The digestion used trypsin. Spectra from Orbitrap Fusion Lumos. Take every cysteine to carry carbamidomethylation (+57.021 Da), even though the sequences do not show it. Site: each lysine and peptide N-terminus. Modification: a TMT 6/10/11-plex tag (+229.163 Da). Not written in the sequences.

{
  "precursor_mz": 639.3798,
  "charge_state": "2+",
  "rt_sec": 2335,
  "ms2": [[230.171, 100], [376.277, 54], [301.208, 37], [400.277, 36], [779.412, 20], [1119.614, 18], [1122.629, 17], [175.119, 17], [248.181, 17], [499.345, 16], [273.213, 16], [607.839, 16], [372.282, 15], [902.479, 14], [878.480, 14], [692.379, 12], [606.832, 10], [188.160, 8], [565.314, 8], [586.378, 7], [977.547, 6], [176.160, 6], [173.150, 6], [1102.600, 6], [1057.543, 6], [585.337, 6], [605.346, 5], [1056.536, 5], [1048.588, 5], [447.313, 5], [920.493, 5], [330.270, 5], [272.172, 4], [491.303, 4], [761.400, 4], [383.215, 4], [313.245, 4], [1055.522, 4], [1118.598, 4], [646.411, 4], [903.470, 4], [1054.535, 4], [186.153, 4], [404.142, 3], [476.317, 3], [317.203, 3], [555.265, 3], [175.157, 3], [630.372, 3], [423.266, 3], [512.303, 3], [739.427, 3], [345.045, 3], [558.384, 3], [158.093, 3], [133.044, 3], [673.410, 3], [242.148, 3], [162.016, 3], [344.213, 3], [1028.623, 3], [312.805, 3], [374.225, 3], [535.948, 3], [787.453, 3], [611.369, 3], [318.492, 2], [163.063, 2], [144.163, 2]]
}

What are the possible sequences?
AVVSSNDK (0.99)

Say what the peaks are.
- intact tag, 230.171
- a1, 273.213
- b1, 301.208
- a2, 372.282
- y1, 376.277
- b2, 400.277
- internal SSND, 404.142
- y2, 491.303
- b3, 499.345
- a4, 558.384
- b4, 586.378
- y3, 605.346
- precursor-H2O²⁺, 630.372
- b5, 673.410
- y4, 692.379
- y5-H2O, 761.400
- y5, 779.412
- b6, 787.453
- y6, 878.480
- b7, 902.479
- y7, 977.547

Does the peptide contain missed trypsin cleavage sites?
It has none.

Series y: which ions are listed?
y1, y2, y3, y4, y5, y6 and y7.